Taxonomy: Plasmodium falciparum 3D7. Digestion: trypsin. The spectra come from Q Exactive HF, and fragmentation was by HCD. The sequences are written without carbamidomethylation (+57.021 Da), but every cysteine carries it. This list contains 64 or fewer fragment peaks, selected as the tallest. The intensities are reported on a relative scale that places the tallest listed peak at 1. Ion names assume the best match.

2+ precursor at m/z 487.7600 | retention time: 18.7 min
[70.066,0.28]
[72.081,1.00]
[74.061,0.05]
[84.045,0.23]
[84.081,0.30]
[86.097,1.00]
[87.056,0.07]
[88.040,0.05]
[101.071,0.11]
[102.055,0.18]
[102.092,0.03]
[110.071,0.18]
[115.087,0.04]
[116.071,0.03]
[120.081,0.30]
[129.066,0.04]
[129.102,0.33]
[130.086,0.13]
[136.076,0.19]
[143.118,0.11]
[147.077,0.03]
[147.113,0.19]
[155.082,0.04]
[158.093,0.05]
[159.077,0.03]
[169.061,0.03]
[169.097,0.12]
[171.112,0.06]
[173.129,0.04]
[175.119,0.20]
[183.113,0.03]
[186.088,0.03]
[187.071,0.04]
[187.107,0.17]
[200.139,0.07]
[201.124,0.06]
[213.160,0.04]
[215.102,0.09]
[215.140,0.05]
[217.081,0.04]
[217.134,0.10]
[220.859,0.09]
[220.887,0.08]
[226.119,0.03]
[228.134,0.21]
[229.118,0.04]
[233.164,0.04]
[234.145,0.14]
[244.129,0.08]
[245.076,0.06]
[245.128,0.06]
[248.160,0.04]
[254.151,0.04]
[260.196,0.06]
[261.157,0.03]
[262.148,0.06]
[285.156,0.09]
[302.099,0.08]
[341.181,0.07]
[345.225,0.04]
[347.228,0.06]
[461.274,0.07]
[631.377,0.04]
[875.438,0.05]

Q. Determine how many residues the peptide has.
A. It has 9 residues.

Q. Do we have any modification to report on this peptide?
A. Nope.

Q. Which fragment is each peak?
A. y1 at 147.113, y2 at 234.145, y3 at 347.228, y4 at 461.274, y6 at 631.377, y8 at 875.438, b2 at 215.102, y1-H2O at 129.102, y1-NH3 at 130.086, a2 at 187.107, int GIN at 285.156, int DEG at 302.099, imm V at 72.081, imm E-H2O at 84.045, imm K-NH3 at 84.081, imm L/I at 86.097, imm N at 87.056, imm D at 88.040, imm E at 102.055

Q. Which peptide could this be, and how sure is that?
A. {"VDEGINISK": 0.99}

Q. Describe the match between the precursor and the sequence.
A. A theoretical m/z of 487.7613 puts the error at -2.6 ppm.

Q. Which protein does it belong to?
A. Uncharacterized protein (PF3D7_0420600, A0A146LZZ4), residues 176 to 184.

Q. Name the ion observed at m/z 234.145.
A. m/z 234.145 = y2; the last 2 residues (SK), charge 1+.

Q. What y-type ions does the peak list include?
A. y1, y2, y3, y4, y6 and y8.